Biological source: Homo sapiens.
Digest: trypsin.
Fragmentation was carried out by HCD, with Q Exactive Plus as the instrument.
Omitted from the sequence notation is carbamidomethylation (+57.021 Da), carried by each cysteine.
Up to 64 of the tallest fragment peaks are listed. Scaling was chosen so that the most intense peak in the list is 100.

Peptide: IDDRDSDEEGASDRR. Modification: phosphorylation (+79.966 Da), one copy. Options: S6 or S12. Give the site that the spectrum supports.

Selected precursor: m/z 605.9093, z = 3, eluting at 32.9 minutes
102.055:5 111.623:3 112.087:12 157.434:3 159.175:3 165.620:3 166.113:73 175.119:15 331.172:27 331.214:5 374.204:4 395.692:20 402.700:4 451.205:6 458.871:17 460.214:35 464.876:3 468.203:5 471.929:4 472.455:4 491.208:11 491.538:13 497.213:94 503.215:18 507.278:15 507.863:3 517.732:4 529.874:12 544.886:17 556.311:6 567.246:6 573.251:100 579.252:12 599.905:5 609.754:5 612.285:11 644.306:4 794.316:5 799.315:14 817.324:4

The fragment evidence, y6^2+ at 331.172, y7^2+ at 395.692 and y8^2+ at 460.214, agrees with S6 but not with S12. The site turns out to be S6: IDDRDS[Phospho]DEEGASDRR.

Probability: 99%
Peaks accounted for:
102.055 imm. E
112.087 imm. R-NH3
166.113 y2^2+
175.119 y1
331.172 y6^2+
331.214 y2
395.692 y7^2+
451.205 y8-H2O^2+
460.214 y8^2+
517.732 y9^2+
529.874 y13^3+
573.251 parent-H3PO4^3+
599.905 parent-H2O^3+
609.754 y11-H3PO4^2+
644.306 y6-NH3
794.316 y13^2+
799.315 b7-H3PO4